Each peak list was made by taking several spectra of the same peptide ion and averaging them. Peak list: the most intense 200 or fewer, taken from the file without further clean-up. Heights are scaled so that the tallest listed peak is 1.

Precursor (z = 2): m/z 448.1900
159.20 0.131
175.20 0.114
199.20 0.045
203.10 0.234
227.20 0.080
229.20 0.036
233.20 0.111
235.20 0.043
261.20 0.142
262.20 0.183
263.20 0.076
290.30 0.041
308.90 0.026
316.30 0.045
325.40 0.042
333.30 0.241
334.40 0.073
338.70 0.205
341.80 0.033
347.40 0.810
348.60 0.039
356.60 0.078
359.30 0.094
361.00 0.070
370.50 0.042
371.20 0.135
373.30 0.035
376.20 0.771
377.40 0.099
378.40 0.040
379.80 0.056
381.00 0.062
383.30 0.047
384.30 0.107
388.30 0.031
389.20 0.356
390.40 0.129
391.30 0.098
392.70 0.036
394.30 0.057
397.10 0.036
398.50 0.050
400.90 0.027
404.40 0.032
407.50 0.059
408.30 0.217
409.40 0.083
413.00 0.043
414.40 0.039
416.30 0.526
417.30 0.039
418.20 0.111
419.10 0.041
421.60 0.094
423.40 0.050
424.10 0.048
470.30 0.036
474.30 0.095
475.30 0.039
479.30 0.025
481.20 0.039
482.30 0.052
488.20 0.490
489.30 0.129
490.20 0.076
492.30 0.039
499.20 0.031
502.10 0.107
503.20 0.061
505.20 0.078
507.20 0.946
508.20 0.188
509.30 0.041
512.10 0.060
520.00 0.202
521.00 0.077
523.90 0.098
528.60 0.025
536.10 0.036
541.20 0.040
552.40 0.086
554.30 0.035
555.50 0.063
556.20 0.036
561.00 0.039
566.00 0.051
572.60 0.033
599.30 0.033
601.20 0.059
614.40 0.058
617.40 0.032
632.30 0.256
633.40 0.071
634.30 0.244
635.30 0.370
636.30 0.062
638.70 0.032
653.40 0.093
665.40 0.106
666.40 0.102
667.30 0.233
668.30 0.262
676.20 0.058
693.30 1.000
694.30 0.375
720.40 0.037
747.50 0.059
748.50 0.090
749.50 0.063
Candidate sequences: {"SDWMNSR": "confident"}
Monoisotopic mass: 894.3654 Da; Share of listed intensity explained: 43%; Organism: Escherichia coli
Peak annotations:
175.20 y1
262.20 y2
376.20 y3
507.20 y4
693.30 y5
347.40 y5++
203.10 b2
389.20 b3
634.30 b5
371.20 b3-H2O
502.10 b4-H2O
159.20 imm. W
377.40 y3 isotope
390.40 b3 isotope
508.20 y4 isotope
694.30 y5 isotope

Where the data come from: Derived from Escherichia coli. These are CID spectra. Fragments were measured at unit resolution, so match them within 0.5 m/z.